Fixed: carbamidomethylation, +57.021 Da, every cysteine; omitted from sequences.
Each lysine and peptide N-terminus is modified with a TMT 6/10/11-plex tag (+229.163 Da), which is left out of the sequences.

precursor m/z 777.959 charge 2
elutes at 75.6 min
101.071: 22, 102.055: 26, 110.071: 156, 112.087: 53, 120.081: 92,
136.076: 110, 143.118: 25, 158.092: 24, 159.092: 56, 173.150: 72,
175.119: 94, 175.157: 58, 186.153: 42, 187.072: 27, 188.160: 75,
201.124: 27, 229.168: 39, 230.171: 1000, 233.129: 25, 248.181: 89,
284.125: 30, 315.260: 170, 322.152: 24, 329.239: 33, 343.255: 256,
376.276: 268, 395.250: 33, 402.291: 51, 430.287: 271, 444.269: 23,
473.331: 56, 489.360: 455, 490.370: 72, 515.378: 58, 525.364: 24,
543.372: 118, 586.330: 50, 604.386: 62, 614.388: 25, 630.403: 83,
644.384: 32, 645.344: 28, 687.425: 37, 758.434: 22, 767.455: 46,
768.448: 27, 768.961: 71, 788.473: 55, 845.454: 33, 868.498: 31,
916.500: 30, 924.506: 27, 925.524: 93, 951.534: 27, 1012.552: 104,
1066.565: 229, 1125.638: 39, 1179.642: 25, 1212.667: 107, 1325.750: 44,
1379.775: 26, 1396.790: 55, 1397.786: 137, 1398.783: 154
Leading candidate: LSISGTYDLK (confidence 99%)
Modifications: only the fixed ones
Matched intensity: 66%
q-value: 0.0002
Observed mass: 1553.903 Da
Peaks accounted for: 230.171 -> cleaved tag | 489.360 -> y2 | 430.287 -> b2 | 376.276 -> y1 | 343.255 -> b1 | 1066.565 -> b8 | 315.260 -> a1 | 543.372 -> b3 | 136.076 -> immonium Y | 1212.667 -> y9 | 1012.552 -> y7 | 925.524 -> y6 | 630.403 -> b4 | 768.961 -> parent-H2O++ | 604.386 -> y3 | 515.378 -> a3 | 788.473 -> b6 | 402.291 -> a2 | 767.455 -> y4 | 1125.638 -> y8 | 687.425 -> b5 | 868.498 -> y5 | 951.534 -> b7 | 201.124 -> internal-SI | 1179.642 -> b9 | 525.364 -> b3-H2O

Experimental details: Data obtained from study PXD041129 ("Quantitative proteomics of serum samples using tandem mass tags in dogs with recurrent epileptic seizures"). Origin (species): Canis lupus. Recorded for this sample: material: serum. Proteolytic enzyme: trypsin. Spectrometer: Q Exactive.